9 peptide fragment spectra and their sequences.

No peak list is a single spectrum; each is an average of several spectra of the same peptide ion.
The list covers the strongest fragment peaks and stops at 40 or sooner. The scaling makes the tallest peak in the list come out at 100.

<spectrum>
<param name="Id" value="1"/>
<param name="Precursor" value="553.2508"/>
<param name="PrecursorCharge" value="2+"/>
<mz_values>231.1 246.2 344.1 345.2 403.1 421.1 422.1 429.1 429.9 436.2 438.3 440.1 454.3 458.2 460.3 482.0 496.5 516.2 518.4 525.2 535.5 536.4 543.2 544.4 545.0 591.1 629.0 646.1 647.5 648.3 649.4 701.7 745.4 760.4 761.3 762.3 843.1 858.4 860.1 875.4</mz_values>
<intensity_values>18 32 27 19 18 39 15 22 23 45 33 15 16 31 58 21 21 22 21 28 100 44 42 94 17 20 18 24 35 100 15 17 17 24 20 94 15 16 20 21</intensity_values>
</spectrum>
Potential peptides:
1. DDLNGMDVAR 99%
Annotated peaks: {"246.2": "y(2)", "345.2": "y(3)", "460.3": "y(4)", "648.3": "y(6)", "762.3": "y(7)", "875.4": "y(8)", "438.3": "y(8)++", "231.1": "b(2)", "344.1": "b(3)", "458.2": "b(4)", "646.1": "b(6)", "858.4": "y(8)-NH3", "440.1": "b(4)-H2O", "544.4": "p-H2O++", "649.4": "y(6) iso1"}

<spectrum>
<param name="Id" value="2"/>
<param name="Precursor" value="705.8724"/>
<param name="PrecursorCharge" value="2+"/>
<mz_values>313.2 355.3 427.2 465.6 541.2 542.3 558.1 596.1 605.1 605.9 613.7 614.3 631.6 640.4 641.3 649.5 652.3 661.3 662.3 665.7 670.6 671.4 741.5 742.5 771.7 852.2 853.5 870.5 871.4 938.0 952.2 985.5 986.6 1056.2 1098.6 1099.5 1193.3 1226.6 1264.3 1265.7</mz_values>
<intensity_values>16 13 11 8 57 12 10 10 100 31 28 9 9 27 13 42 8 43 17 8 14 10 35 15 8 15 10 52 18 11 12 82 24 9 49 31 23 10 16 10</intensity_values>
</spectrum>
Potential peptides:
1. IAQLDETVWHAK 99%
Annotated peaks: {"355.3": "y(3)", "640.4": "y(5)", "741.5": "y(6)", "870.5": "y(7)", "985.5": "y(8)", "1098.6": "y(9)", "1226.6": "y(10)", "649.5": "y(11)++", "313.2": "b(3)", "670.6": "b(6)", "771.7": "b(7)", "652.3": "b(6)-H2O", "541.2": "y(4) or b(5)", "853.5": "b(8)-NH3 or y(7)-NH3", "641.3": "y(5) iso1", "742.5": "y(6) iso1", "871.4": "y(7) iso1", "986.6": "y(8) iso1", "1099.5": "y(9) iso1"}

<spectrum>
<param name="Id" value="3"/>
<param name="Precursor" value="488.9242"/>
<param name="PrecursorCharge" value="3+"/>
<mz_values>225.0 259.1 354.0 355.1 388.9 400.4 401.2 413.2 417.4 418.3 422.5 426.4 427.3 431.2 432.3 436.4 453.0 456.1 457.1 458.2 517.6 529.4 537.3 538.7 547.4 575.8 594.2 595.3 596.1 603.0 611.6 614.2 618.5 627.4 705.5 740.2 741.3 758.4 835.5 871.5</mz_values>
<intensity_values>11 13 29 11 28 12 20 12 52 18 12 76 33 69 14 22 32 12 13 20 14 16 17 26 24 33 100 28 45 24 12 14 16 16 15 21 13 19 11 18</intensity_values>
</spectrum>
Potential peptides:
1. ELEEIGSLYGLNK 99%
Annotated peaks: {"431.2": "y(4)", "594.2": "y(5)", "426.4": "y(8)++", "547.4": "y(10)++", "614.2": "b(5)", "758.4": "b(7)", "871.5": "b(8)", "436.4": "b(8)++", "517.6": "b(9)++", "413.2": "y(4)-H2O", "417.4": "y(8)-H2O++", "537.3": "b(10)-H2O++", "603.0": "b(11)++ or y(11)-H2O++", "432.3": "y(4) iso1", "595.3": "y(5) iso1"}

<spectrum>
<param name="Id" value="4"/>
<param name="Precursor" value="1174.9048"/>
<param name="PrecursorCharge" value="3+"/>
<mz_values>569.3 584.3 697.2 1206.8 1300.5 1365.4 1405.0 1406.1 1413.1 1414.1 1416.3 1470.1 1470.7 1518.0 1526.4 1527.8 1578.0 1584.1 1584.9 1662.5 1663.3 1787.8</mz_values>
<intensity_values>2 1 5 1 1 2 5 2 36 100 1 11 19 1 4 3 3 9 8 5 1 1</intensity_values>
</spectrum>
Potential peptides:
1. AQGVDIIPSNDFSLYDQIMDHSFSFNVIPPR 90%
Annotated peaks: {"1300.5": "y(11)", "1787.8": "y(15)", "1365.4": "y(23)++", "1414.1": "y(24)++", "1470.7": "y(25)++", "1526.4": "y(26)++", "1584.1": "y(27)++", "1662.5": "y(29)++", "584.3": "b(6)", "697.2": "b(7)", "1578.0": "b(28)++"}

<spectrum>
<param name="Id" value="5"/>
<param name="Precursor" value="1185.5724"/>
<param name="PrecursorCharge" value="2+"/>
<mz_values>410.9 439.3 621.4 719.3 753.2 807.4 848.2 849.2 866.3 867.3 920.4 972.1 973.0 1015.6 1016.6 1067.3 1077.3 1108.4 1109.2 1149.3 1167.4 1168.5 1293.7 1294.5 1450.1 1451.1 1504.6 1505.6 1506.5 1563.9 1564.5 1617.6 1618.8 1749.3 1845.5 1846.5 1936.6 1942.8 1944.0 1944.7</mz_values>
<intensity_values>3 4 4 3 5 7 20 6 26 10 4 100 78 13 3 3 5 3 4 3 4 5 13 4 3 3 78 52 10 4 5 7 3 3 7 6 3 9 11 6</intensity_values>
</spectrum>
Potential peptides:
1. GPWSPPMIPNPEFIGEWYPR 99%
Annotated peaks: {"621.4": "y(4)", "807.4": "y(6)", "920.4": "y(7)", "1067.3": "y(8)", "1293.7": "y(10)", "1504.6": "y(12)", "1617.6": "y(13)", "1942.8": "y(16)", "972.1": "y(16)++", "1015.6": "y(17)++", "1108.4": "y(18)++", "753.2": "b(7)", "866.3": "b(8)", "1077.3": "b(10)", "1563.9": "b(14)", "848.2": "b(8)-H2O", "849.2": "b(8)-H2O iso1", "867.3": "b(8) iso1", "1294.5": "y(10) iso1", "1505.6": "y(12) iso1", "1944.0": "y(16) iso1"}

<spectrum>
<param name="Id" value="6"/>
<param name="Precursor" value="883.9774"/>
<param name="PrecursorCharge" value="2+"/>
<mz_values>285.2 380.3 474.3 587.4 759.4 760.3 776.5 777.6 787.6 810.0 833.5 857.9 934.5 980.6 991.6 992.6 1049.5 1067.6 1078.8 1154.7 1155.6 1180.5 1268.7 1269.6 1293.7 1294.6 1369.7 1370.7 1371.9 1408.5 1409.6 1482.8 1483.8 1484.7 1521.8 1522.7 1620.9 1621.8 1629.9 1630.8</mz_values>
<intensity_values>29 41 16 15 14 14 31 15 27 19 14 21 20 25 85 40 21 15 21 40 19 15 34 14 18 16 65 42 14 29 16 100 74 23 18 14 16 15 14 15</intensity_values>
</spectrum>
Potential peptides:
1. HFLTNYGFSIIDIVK 99%
Annotated peaks: {"474.3": "y(4)", "587.4": "y(5)", "787.6": "y(7)", "934.5": "y(8)", "991.6": "y(9)", "1154.7": "y(10)", "1268.7": "y(11)", "1369.7": "y(12)", "1482.8": "y(13)", "1629.9": "y(14)", "285.2": "b(2)", "776.5": "b(6)", "833.5": "b(7)", "980.6": "b(8)", "1067.6": "b(9)", "1180.5": "b(10)", "1293.7": "b(11)", "1521.8": "b(13)", "1620.9": "b(14)", "380.3": "b(3)-H2O", "759.4": "b(6)-NH3", "1049.5": "b(9)-H2O", "777.6": "b(6) iso1", "992.6": "y(9) iso1", "1155.6": "y(10) iso1", "1269.6": "y(11) iso1", "1294.6": "b(11) iso1", "1370.7": "y(12) iso1", "1483.8": "y(13) iso1", "1522.7": "b(13) iso1", "1621.8": "b(14) iso1", "1630.8": "y(14) iso1"}

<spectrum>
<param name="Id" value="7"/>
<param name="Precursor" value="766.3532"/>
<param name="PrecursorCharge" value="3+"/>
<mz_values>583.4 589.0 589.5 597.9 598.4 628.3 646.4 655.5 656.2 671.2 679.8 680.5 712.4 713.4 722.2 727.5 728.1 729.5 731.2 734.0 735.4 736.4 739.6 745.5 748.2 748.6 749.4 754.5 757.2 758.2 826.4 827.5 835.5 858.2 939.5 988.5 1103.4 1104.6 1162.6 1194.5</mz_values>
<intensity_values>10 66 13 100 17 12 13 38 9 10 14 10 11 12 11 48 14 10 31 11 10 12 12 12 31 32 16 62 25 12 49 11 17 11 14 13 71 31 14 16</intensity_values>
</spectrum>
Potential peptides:
1. APASTTVSSSVDPGTINEDSSM(ox)K 90%
Annotated peaks: {"583.4": "y(5)", "712.4": "y(6)", "826.4": "y(7)", "939.5": "y(8)", "1194.5": "y(11)", "597.9": "y(11)++", "655.5": "y(12)++", "748.6": "y(14)++", "835.5": "y(16)++", "628.3": "b(7)", "988.5": "b(11)", "1103.4": "b(12)", "679.8": "b(15)++", "736.4": "b(16)++", "858.2": "b(18)++", "727.5": "b(16)-H2O++", "827.5": "y(7) iso1", "1104.6": "b(12) iso1"}

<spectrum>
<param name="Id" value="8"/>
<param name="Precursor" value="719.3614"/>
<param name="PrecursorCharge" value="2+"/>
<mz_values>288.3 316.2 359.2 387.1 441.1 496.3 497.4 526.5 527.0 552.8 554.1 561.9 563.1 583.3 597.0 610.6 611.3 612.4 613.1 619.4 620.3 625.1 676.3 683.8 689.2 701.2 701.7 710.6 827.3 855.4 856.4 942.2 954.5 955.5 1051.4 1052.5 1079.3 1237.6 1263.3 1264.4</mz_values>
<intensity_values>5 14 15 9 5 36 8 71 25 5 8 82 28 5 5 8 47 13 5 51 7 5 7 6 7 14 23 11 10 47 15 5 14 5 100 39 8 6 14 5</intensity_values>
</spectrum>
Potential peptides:
1. AEDAPVMIDHAIR 99%
Annotated peaks: {"288.3": "y(2)", "359.2": "y(3)", "496.3": "y(4)", "611.3": "y(5)", "855.4": "y(7)", "954.5": "y(8)", "1051.4": "y(9)", "526.5": "y(9)++", "561.9": "y(10)++", "1237.6": "y(11)", "619.4": "y(11)++", "683.8": "y(12)++", "316.2": "b(3)", "387.1": "b(4)", "583.3": "b(6)", "827.3": "b(8)", "1079.3": "b(10)", "552.8": "y(10)-H2O++", "710.6": "p-H2O++", "497.4": "y(4) iso1", "612.4": "y(5) iso1", "856.4": "y(7) iso1", "955.5": "y(8) iso1", "1052.5": "y(9) iso1"}

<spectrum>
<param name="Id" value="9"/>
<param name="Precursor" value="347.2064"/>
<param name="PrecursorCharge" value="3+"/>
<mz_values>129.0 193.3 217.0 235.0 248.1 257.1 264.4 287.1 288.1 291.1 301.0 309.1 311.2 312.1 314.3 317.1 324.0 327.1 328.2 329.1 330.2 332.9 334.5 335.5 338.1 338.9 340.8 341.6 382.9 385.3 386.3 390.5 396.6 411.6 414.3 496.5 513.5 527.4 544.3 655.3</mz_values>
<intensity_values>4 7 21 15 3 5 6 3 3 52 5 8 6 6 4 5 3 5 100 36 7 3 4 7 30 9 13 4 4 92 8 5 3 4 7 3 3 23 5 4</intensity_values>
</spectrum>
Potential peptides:
1. HYLLQPLR 98%
Annotated peaks: {"385.3": "y(3)", "513.5": "y(4)", "414.3": "b(3)", "527.4": "b(4)", "264.4": "b(4)++", "655.3": "b(5)", "328.2": "b(5)++"}

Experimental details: The biological material was derived from Schizosaccharomyces pombe. Fragmentation mode: CID. Low-resolution MS/MS; allow 0.5 m/z on fragment masses.